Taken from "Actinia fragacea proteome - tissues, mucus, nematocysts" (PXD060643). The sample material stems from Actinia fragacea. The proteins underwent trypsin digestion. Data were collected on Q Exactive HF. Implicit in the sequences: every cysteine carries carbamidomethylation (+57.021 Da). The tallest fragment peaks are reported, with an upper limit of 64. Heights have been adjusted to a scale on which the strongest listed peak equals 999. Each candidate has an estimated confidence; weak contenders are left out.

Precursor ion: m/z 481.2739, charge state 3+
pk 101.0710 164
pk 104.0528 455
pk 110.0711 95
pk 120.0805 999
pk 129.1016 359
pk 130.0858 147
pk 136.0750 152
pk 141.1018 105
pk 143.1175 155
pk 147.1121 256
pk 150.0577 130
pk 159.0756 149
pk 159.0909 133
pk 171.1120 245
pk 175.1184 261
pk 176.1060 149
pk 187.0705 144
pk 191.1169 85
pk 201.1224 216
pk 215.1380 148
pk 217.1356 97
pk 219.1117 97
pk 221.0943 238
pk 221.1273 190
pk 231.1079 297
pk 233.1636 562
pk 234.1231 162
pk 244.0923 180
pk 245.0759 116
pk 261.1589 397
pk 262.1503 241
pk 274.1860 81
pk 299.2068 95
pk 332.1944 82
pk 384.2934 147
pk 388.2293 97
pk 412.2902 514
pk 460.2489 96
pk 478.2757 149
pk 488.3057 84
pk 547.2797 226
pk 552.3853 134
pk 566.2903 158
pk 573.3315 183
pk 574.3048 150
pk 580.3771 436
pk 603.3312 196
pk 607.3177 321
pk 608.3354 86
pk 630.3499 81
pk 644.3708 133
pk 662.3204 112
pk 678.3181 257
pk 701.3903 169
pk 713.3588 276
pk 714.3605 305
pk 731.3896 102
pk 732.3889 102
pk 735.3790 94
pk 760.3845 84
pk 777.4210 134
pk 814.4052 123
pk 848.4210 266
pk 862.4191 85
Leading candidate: KGLIPAMQDEVLK, 99%
Modifications: none
Formula: C64H112N16O19S
Monoisotopic mass: 1440.8010 Da
Precursor error: -0.8 ppm
Bond coverage: 7 of 12
Precursor neutral mass: 1440.800 Da
What each peak is:
pk 101.0710 164 <imm(Q)>
pk 104.0528 455 <imm(M)>
pk 110.0711 95 <none>
pk 120.0805 999 <none>
pk 129.1016 359 <y1-H2O>
pk 130.0858 147 <y1-NH3>
pk 136.0750 152 <none>
pk 141.1018 105 <b3-H2O++>
pk 143.1175 155 <none>
pk 147.1121 256 <y1>
pk 150.0577 130 <none>
pk 159.0756 149 <none>
pk 159.0909 133 <none>
pk 171.1120 245 <none>
pk 175.1184 261 <none>
pk 176.1060 149 <none>
pk 187.0705 144 <none>
pk 191.1169 85 <none>
pk 201.1224 216 <none>
pk 215.1380 148 <none>
pk 217.1356 97 <none>
pk 219.1117 97 <none>
pk 221.0943 238 <none>
pk 221.1273 190 <none>
pk 231.1079 297 <none>
pk 233.1636 562 <none>
pk 234.1231 162 <none>
pk 244.0923 180 <none>
pk 245.0759 116 <none>
pk 261.1589 397 <none>
pk 262.1503 241 <none>
pk 274.1860 81 <none>
pk 299.2068 95 <b3>
pk 332.1944 82 <none>
pk 384.2934 147 <a4>
pk 388.2293 97 <none>
pk 412.2902 514 <b4>
pk 460.2489 96 <none>
pk 478.2757 149 <none>
pk 488.3057 84 <y4>
pk 547.2797 226 <none>
pk 552.3853 134 <a6>
pk 566.2903 158 <none>
pk 573.3315 183 <none>
pk 574.3048 150 <none>
pk 580.3771 436 <b6>
pk 603.3312 196 <y5>
pk 607.3177 321 <none>
pk 608.3354 86 <none>
pk 630.3499 81 <none>
pk 644.3708 133 <none>
pk 662.3204 112 <none>
pk 678.3181 257 <none>
pk 701.3903 169 <none>
pk 713.3588 276 <none>
pk 714.3605 305 <y6-NH3>
pk 731.3896 102 <y6>
pk 732.3889 102 <none>
pk 735.3790 94 <none>
pk 760.3845 84 <none>
pk 777.4210 134 <none>
pk 814.4052 123 <none>
pk 848.4210 266 <none>
pk 862.4191 85 <none>